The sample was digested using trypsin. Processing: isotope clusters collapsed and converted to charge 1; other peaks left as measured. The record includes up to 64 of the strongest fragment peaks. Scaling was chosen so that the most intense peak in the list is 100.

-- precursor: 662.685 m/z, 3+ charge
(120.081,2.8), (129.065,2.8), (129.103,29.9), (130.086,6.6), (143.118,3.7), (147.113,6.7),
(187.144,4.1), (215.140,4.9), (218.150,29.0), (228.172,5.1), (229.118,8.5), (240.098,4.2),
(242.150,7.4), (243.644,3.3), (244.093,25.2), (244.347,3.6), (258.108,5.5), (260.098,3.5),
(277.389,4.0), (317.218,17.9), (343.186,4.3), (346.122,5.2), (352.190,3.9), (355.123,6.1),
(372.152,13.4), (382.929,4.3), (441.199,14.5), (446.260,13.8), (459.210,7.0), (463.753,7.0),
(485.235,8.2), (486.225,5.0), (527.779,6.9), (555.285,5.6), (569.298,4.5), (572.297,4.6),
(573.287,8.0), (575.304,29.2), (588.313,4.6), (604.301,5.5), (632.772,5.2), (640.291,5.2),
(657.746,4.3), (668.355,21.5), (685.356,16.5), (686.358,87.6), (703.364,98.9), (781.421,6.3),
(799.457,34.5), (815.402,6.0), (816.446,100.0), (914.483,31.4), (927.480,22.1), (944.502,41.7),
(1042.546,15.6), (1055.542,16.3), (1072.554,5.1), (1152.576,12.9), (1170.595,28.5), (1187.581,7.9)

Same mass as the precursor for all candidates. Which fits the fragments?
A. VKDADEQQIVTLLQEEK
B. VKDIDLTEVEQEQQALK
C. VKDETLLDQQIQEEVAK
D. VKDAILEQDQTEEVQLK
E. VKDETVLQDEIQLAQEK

Option C. Count of matched b and y ions: 2 for A, 4 for B, 17 for C, 2 for D and 3 for E.

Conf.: 99%
Ion assignments: 816.446: y7, 703.364: y6, 944.502: y8, 799.457: b7, 914.483: b8, 129.103: y1-H2O, 575.304: y5, 218.150: y2, 1170.595: b10, 244.093: DQ internal, 927.480: y8-NH3, 668.355: b6-H2O, 317.218: y3, 685.356: y6-H2O, 1055.542: y9-NH3, 1042.546: b9, 446.260: y4, 372.152: DQQ internal, 1152.576: b10-H2O, 229.118: LD internal, 485.235: LDQQ internal, 573.287: b5, 1187.581: y10, 242.150: QI internal, 459.210: DETL internal, 463.753: y8-H2O++, 527.779: y9-H2O++, 147.113: y1, 130.086: y1-NH3, 555.285: b5-H2O, 258.108: QE internal, 346.122: DET internal, 228.172: b2, 1072.554: y9, 215.140: TL internal, 343.186: y6-H2O++, 240.098: QE-H2O internal, 187.144: TL-CO internal, 352.190: y6++